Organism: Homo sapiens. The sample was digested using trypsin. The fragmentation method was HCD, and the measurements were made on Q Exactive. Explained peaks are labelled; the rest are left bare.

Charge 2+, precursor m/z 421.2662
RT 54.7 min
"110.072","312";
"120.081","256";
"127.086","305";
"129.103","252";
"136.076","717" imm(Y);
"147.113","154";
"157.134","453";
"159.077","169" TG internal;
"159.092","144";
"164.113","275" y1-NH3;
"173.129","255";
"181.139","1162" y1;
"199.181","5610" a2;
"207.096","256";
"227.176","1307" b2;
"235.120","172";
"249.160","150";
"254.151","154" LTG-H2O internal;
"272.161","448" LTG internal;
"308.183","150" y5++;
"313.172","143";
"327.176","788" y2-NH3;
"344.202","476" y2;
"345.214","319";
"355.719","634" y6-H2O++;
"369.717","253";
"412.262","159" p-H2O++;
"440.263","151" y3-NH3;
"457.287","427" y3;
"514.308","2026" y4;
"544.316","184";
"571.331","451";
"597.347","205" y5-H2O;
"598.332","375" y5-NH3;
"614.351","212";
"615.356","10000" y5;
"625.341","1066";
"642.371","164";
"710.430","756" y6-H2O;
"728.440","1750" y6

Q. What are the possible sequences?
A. {"LLTGLYR(+6.02)": "99%"}

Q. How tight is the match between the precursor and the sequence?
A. That is an error of +1.6 ppm, since the calculated m/z is 421.2655.

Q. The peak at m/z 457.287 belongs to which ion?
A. The annotation at m/z 457.287 is y3, which stands for the last 3 residues (LYR), charge 1+.